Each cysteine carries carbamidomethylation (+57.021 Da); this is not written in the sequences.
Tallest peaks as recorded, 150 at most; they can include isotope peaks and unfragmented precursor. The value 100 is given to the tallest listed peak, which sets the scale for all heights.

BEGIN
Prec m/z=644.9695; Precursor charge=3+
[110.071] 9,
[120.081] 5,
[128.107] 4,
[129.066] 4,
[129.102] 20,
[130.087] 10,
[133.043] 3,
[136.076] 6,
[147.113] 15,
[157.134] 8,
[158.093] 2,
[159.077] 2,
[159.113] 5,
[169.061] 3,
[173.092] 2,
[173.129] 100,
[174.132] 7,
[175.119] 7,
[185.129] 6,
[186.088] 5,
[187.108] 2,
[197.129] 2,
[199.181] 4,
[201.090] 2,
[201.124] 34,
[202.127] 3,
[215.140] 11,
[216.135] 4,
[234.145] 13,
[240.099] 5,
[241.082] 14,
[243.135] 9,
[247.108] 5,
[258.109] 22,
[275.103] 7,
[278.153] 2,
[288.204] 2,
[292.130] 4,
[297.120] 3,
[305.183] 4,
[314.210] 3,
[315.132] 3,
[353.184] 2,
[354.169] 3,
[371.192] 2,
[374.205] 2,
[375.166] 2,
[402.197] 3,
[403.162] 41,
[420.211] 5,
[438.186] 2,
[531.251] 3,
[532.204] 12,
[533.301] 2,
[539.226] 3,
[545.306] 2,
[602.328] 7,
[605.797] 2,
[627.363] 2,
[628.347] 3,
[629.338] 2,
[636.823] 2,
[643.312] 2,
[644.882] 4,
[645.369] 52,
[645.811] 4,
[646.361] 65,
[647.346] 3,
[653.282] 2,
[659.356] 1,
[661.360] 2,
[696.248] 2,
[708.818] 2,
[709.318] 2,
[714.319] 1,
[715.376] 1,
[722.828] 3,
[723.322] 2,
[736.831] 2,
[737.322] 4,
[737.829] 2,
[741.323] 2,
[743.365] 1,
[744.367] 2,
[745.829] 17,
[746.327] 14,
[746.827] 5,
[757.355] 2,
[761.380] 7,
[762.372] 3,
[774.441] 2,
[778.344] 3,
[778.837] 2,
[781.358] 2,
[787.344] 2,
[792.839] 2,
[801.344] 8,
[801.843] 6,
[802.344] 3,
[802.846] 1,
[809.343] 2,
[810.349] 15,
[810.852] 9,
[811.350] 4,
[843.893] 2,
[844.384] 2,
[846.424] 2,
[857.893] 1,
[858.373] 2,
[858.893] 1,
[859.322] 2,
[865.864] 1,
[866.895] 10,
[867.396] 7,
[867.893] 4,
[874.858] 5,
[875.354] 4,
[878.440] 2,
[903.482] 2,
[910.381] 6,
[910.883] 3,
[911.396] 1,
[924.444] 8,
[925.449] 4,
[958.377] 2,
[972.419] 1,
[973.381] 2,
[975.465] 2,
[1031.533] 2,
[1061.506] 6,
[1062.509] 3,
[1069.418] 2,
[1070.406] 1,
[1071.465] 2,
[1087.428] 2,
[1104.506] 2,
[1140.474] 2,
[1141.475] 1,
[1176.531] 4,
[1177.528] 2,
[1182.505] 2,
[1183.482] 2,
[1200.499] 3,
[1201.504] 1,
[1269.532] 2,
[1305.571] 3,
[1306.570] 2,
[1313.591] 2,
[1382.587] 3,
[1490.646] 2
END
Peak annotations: 147.113 y(1)+ +K | 234.145 y(2)+ +S | 305.183 y(3)+ +A | 420.211 y(4)+ +S[+27.9949] | 761.380 y(7)+ +NNL | 924.444 y(8)+ +Y | 1061.506 y(9)+ +H | 531.251 y(9)++ | 1176.531 y(10)+ +D | 1305.571 y(11)+ +E | 1490.646 y(13)+ +GQ | 745.829 y(13)++ | 810.349 y(14)++ +E | 866.895 y(15)++ +L | 201.124 b(2)+ +SL | 314.210 b(3)+ +L | 757.355 b(13)++ | 129.102 y(1)-H2O+ | 130.087 y(1)-NH3+ | 216.135 y(2)-H2O+ | 402.197 y(4)-H2O+ | 743.365 y(7)-H2O+ | 736.831 y(13)-H2O++ | 737.322 y(13)-NH3++ | 801.344 y(14)-H2O++ | 857.893 y(15)-H2O++ | 858.373 y(15)-NH3++ | 1269.532 b(11)-NH3+ | 1382.587 b(12)-H2O+ | 173.129 a(2)+ | 158.093 int. GQ-CO | 159.077 int. AS | 186.088 int. GQ | 215.140 int. LE-CO | 240.099 int. QE-H2O | 243.135 int. LE | 258.109 int. QE | 297.120 int. EGQ-H2O | 315.132 int. EGQ | 110.071 imm(H) | 136.076 imm(Y) | 174.132 a(2)+ isotope | 202.127 b(2)+ isotope | 737.829 y(13)-NH3++ isotope | 746.327 y(13)++ isotope | 746.827 y(13)++ 2nd isotope | 801.843 y(14)-H2O++ isotope | 802.344 y(14)-H2O++ 2nd isotope | 802.846 y(14)-H2O++ 3rd isotope | 810.852 y(14)++ isotope | 811.350 y(14)++ 2nd isotope | 867.396 y(15)++ isotope | 867.893 y(15)++ 2nd isotope | 925.449 y(8)+ isotope | 1062.509 y(9)+ isotope | 1177.528 y(10)+ isotope | 1306.570 y(11)+ isotope
Assignment: SLLEGQEDHYNNLS[+27.9949]ASK
Confidence: 0.90
Chemical formula: C81H125N23O32 | Monoisotopic mass: 1931.8861 Da | Mass error: +0.3 ppm | Protein's organism: Homo sapiens | Precursor neutral mass: 1931.887 Da | Order not shown by the fragments: S1-L2, G5-Q6, N11-L13

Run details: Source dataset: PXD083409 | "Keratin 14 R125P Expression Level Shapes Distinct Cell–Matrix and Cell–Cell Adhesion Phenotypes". Source species: Homo sapiens. Recorded for this sample: material: integrin adhesion complexes from keratinocytes; time: 72 h culture; extract: DTBP-crosslinked integrin adhesion complex isolation, in-gel trypsin digestion. Proteins were cut into peptides with trypsin. Spectra were acquired on Q Exactive HF.